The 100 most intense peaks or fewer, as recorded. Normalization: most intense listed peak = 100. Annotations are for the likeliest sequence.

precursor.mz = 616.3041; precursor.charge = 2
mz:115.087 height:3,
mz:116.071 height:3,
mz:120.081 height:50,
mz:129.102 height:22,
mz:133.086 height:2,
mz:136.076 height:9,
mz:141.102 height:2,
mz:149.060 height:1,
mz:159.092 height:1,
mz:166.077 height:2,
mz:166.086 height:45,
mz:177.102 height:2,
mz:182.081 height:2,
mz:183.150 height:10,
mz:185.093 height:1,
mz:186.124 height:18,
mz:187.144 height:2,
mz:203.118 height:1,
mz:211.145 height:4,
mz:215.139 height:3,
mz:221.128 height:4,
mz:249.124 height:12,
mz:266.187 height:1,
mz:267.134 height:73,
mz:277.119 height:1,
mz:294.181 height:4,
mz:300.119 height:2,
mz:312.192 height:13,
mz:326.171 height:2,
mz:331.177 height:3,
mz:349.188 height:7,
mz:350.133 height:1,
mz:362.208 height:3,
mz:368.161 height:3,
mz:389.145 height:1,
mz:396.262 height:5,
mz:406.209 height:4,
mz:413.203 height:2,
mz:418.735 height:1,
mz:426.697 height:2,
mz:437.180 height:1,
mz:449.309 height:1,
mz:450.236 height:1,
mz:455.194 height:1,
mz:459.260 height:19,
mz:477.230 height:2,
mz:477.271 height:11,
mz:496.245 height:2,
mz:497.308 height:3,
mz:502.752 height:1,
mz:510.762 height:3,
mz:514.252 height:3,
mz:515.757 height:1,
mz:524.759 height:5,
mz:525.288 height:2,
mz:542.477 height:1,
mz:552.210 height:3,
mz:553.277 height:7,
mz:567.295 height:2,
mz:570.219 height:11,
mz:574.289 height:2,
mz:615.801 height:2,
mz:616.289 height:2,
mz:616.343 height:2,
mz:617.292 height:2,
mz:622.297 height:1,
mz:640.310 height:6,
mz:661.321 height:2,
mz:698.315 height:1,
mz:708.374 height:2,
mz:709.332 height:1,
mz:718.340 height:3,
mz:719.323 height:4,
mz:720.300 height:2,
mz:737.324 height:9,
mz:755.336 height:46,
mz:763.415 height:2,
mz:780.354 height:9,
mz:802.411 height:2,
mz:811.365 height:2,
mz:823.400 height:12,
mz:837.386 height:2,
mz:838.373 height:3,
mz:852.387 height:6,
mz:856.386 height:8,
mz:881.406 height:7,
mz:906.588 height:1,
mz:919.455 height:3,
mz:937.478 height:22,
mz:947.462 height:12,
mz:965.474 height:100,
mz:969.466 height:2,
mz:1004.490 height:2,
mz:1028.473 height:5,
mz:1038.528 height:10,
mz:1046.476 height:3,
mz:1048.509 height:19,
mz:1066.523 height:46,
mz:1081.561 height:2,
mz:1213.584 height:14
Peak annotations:
  166.086 y1
  267.134 y2
  477.271 y4
  1046.476 y9
  186.124 b2
  349.188 b3
  406.209 b4
  553.277 b5
  640.310 b6
  755.336 b7
  852.387 b8
  426.697 b8^2
  965.474 b9
  1066.523 b10
  249.124 y2-H2O
  362.208 y3-H2O
  459.260 y4-H2O
  574.289 y5-H2O
  661.321 y6-H2O
  1028.473 y9-H2O
  331.177 b3-H2O
  622.297 b6-H2O
  737.324 b7-H2O
  947.462 b9-H2O
  1048.509 b10-H2O
  524.759 b10-H2O^2
  937.478 a9
  1038.528 a10
  183.150 internal PL-CO
  187.144 internal LT-CO
  211.145 internal PL
  215.139 internal LT
  294.181 internal PLT-H2O
  300.119 internal SDP
  312.192 internal PLT
  326.171 internal DPL
  350.133 internal FSD
  368.161 internal YGF
  413.203 internal SDPL
  455.194 internal YGFS
  120.081 F immonium
  136.076 Y immonium
Potential peptides: {"GKYGFSDPLTF": "99%"}
Mods: none; Precursor mass error: +1.3 ppm

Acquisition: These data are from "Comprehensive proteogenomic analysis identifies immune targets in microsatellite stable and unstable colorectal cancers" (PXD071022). The origin of the sample is Homo sapiens. The sample: material: primary tumor tissue (colon); clinical group: colorectal adenocarcinoma; extract: HLA class I peptides (W6/32 immunoprecipitation). Was there a digestion step? No, the peptides were measured without protease treatment. MS/MS acquired on Orbitrap Ascend.